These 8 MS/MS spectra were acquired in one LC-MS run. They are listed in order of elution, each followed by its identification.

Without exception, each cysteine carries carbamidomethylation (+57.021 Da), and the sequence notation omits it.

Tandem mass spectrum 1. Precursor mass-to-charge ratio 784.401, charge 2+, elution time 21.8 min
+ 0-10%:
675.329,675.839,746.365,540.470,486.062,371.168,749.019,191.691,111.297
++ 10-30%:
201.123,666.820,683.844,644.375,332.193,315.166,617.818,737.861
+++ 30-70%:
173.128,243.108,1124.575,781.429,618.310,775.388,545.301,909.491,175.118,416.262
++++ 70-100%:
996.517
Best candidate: SINQQSGAHVELQR picked at isotope +1 (confidence 90%)
PTMs: none
Theoretical neutral mass: 1565.7910 Da
Taxon: Homo sapiens
Residues the ladder does not order: S1-I2, G7-A8, L12-Q13
Annotated peaks: 173.128 [a2], 175.118 [y1], 201.123 [b2], 243.108 [NQ internal], 315.166 [b3], 371.168 [NQQ internal], 416.262 [y3], 545.301 [y4], 617.818 [y11-18^2], 618.310 [y11-17^2], 644.375 [y5], 675.329 [y12-17^2], 683.844 [y12^2], 775.388 [precursor-17^2], 781.429 [y6], 909.491 [y8], 996.517 [y9], 1124.575 [y10]

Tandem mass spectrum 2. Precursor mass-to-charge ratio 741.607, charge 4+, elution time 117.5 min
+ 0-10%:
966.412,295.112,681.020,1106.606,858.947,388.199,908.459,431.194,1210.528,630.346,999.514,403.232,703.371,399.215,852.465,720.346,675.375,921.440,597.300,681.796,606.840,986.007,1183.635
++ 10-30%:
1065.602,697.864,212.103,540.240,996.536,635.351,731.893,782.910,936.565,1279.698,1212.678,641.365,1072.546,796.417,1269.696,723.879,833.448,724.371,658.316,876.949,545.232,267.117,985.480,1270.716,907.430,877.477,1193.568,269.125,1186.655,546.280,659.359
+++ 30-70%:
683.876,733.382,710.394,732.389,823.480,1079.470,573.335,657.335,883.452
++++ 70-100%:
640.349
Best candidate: IAQNDHDLGDMSTVADPSVISHLFSHR picked at isotope +1 (confidence 90%)
PTMs: none
Theoretical neutral mass: 2961.4039 Da
Taxon: Homo sapiens
Residues the ladder does not order: I1-L8, G9-D10, P17-V19, S25-R27
Annotated peaks: 399.215 [y3], 540.240 [b10^2], 546.280 [y4], 640.349 [y11^2], 659.359 [y5], 697.864 [y12^2], 724.371 [y13-18^2], 733.382 [y13^2], 782.910 [y14^2], 796.417 [y6], 833.448 [y15^2], 876.949 [y16^2], 883.452 [y7], 907.430 [b8], 996.536 [y8], 1079.470 [b10], 1210.528 [b11], 1279.698 [y11]

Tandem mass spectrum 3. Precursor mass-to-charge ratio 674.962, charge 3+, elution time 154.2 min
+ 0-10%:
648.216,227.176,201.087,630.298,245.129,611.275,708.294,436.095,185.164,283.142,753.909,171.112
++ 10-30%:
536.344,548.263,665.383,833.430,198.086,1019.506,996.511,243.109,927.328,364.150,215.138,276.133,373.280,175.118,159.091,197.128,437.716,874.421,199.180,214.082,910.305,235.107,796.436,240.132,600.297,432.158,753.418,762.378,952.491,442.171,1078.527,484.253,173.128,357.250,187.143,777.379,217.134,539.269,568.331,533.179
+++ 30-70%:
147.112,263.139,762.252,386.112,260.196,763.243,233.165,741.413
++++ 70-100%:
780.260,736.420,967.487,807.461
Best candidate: QNCFDDFQCAAEYLIK picked at isotope +1 (confidence 90%)
PTMs: only the fixed ones
Theoretical neutral mass: 2020.8659 Da
Taxon: Homo sapiens
Residues the ladder does not order: Q1-N2, C3-D6
Annotated peaks: 147.112 [y1], 187.143 [y3^2], 199.180 [LI-28 internal], 201.087 [AE internal], 227.176 [LI internal], 243.109 [b2], 260.196 [y2], 276.133 [FQ internal], 364.150 [AEY internal], 373.280 [y3], 386.112 [b3-17], 484.253 [y8^2], 533.179 [b4-17], 536.344 [y4], 539.269 [y9-18^2], 665.383 [y5], 736.420 [y6], 762.252 [b6-18], 780.260 [b6], 807.461 [y7], 910.305 [b7-17], 927.328 [b7], 967.487 [y8], 1078.527 [y9-17]

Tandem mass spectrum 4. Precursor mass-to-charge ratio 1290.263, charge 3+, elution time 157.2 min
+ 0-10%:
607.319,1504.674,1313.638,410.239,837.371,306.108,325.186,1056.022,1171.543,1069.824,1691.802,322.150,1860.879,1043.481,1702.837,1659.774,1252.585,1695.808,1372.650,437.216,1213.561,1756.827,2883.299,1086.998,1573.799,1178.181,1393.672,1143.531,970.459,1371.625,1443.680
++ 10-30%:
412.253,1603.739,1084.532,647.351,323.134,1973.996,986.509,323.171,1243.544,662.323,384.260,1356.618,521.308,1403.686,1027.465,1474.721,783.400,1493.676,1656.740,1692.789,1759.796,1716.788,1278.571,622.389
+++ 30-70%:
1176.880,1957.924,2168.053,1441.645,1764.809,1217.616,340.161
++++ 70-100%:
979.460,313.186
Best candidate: NPQPPQPQVPETPWADEGGSVYHLTDEDFDQFVK picked at isotope +1 (confidence 90%)
PTMs: none
Theoretical neutral mass: 3866.7700 Da
Taxon: Homo sapiens
Residues the ladder does not order: N1-Q3, P5-Q6, P7-V9, P10-T12, P13-D16, E17-V21, T25-D26, E27-D28, F29-D30, Q31-K34
Annotated peaks: 322.150 [b3-18], 323.134 [b3-17], 323.171 [PQP internal], 325.186 [PQV internal], 340.161 [b3], 437.216 [b4], 521.308 [y4], 647.351 [PPQPQV internal], 662.323 [b6], 783.400 [y6], 986.509 [b9], 1027.465 [y8], 1043.481 [y18^2], 1176.880 [y31^3], 1243.544 [y10], 1313.638 [b12], 1356.618 [y11], 1393.672 [b13-17], 1441.645 [y25^2], 1493.676 [y12], 1603.739 [y28^2], 1656.740 [y13], 1764.809 [y31^2]

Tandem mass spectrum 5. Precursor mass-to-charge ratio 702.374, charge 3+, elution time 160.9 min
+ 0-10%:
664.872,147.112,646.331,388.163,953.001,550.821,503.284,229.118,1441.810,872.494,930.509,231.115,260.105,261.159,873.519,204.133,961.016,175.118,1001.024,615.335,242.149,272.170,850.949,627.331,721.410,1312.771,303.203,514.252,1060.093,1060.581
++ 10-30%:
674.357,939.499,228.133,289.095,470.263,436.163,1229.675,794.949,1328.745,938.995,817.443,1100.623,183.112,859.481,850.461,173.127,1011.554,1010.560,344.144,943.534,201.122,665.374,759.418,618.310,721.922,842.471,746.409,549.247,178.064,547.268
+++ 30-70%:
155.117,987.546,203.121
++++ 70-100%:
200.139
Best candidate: NICQFLVEIGLAKDDQLK picked at isotope +1 (confidence 90%)
PTMs: only the fixed ones
Theoretical neutral mass: 2103.1034 Da
Taxon: Homo sapiens
Residues the ladder does not order: N1-I2, D15-L17
Annotated peaks: 147.112 [y1], 200.139 [a2], 201.122 [VE-28 internal], 228.133 [b2], 229.118 [VE internal], 242.149 [QL internal], 261.159 [FL internal], 289.095 [CQ internal], 388.163 [b3], 436.163 [CQF internal], 503.284 [y4], 549.247 [ICQF internal], 550.821 [y10^2], 615.335 [y11^2], 618.310 [y5], 664.872 [y12^2], 665.374 [y12^2 13C], 721.410 [y13^2], 746.409 [y6], 794.949 [y14^2], 817.443 [y7], 850.461 [y15-17^2], 930.509 [y8], 938.995 [y16^2], 939.499 [y16^2 13C], 987.546 [y9], 1100.623 [y10], 1229.675 [y11], 1328.745 [y12], 1441.810 [y13]

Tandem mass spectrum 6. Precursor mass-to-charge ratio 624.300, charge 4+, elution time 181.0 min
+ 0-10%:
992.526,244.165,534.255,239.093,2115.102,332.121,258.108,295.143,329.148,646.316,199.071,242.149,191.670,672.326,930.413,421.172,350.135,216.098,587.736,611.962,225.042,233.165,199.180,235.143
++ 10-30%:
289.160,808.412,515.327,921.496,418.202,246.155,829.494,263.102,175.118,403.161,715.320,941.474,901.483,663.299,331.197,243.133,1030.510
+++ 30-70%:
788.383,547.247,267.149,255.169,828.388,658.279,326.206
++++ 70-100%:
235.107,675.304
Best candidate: DFSALESQLQDTQELLQEENR picked at isotope +1 (confidence 90%)
PTMs: none
Theoretical neutral mass: 2492.1667 Da
Taxon: Homo sapiens
Residues the ladder does not order: D1-F2, S7-Q8, L9-Q13
Annotated peaks: 175.118 [y1], 216.098 [SQ internal], 235.107 [a2], 242.149 [QL internal], 243.133 [LE internal], 258.108 [QE internal], 263.102 [b2], 289.160 [y2], 329.148 [y5-18^2], 332.121 [b3-18], 350.135 [b3], 403.161 [b4-18], 418.202 [y3], 421.172 [b4], 534.255 [b5], 547.247 [y4], 658.279 [y5-17], 663.299 [b6], 675.304 [y5], 788.383 [y6], 808.412 [y13^2], 901.483 [y7], 1030.510 [y8]

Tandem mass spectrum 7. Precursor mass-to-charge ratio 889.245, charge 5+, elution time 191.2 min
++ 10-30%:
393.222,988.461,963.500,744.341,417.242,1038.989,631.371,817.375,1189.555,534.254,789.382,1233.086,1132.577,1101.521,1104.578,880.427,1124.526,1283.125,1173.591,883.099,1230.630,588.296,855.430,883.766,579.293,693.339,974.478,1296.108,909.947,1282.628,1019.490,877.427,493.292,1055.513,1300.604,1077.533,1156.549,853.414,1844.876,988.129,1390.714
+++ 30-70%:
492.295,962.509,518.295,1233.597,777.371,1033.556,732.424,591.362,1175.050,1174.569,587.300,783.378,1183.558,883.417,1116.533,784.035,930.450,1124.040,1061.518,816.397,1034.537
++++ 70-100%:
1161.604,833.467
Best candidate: KNREELDKYWSQQIEESTTVVTTQSAEVGAAETTLTELR picked at isotope +1 (confidence 85%)
PTMs: none
Theoretical neutral mass: 4440.1932 Da
Taxon: Homo sapiens
Residues the ladder does not order: K1-Q12, S17-T19, T22-V28, E37-R39
Annotated peaks: 417.242 [y3], 518.295 [y4], 631.371 [y5], 732.424 [y6], 789.382 [b12^2], 833.467 [y7], 853.414 [b13^2], 855.430 [b21^3], 880.427 [y17-17^2], 909.947 [b14^2], 930.450 [y18-18^2], 962.509 [y8], 974.478 [b15^2], 1033.556 [y9], 1038.989 [b16^2], 1104.578 [y10], 1124.040 [b18-18^2], 1124.526 [b18-17^2], 1161.604 [y11], 1174.569 [b19-18^2], 1175.050 [b19-17^2], 1183.558 [b19^2], 1233.086 [b20^2], 1233.597 [b20^2 13C], 1282.628 [b21^2], 1283.125 [b21^2 13C]

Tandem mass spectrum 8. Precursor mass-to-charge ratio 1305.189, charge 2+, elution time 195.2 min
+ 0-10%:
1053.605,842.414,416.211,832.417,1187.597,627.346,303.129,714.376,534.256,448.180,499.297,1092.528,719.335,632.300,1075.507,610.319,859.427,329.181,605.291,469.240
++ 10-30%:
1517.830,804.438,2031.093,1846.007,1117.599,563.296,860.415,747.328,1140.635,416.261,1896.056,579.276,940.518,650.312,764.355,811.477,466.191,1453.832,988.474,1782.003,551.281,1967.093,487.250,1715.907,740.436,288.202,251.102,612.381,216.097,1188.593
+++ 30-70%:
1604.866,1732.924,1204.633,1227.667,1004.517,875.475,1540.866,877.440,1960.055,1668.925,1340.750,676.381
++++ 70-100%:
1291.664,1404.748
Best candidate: YSSQLANLQSLLSSLEAQLM[+15.9949]QIR (confidence 99%)
PTMs: oxidation on M20
Theoretical neutral mass: 2608.3531 Da
Taxon: Homo sapiens
Residues the ladder does not order: Y1-S2, S3-Q4, I22-R23
Annotated peaks: 216.097 [SQ internal], 251.102 [b2], 288.202 [y2], 303.129 [SSQ internal], 329.181 [SQL internal], 416.211 [SSQL internal], 416.261 [y3], 448.180 [b4-18], 466.191 [b4], 499.297 [y4-64], 551.281 [a5], 563.296 [y4], 579.276 [b5], 612.381 [y5-64], 632.300 [b6-18], 650.312 [b6], 676.381 [y5], 740.436 [y6-64], 747.328 [b7-17], 764.355 [b7], 804.438 [y6], 811.477 [y7-64], 859.427 [b8-18], 860.415 [b8-17], 875.475 [y7], 877.440 [b8], 940.518 [y8-64], 988.474 [b9-17], 1004.517 [y8], 1053.605 [y9-64], 1075.507 [b10-17], 1092.528 [b10], 1117.599 [y9], 1140.635 [y10-64], 1187.597 [b11-18], 1188.593 [b11-17], 1204.633 [y10], 1227.667 [y11-64], 1291.664 [y11], 1340.750 [y12-64], 1404.748 [y12], 1453.832 [y13-64], 1517.830 [y13], 1540.866 [y14-64], 1604.866 [y14], 1668.925 [y15-64], 1715.907 [y15-17], 1732.924 [y15], 1782.003 [y16-64], 1846.007 [y16], 1896.056 [y17-64], 1960.055 [y17], 1967.093 [y18-64], 2031.093 [y18]

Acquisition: Species of origin: Homo sapiens. FFPE deparaffinized in xylene/ethanol; SDS/deoxycholate lysis, heat, modified FASP tryptic digestion, ethyl acetate surfactant removal; nanoLC C18 50 cm 180 min gradient, Q Exactive Plus positive mode, top-12 HCD, label-free. Sample details: material: colon mucosal biopsy (sigmoid colon); clinical group: healthy; treatment: RNAlater; time: 0 min before stabilization; method: label-free nanoLC-MS/MS, Q Exactive Plus, positive HCD. Enzyme used for proteolysis: trypsin. Precursor fragmentation: HCD.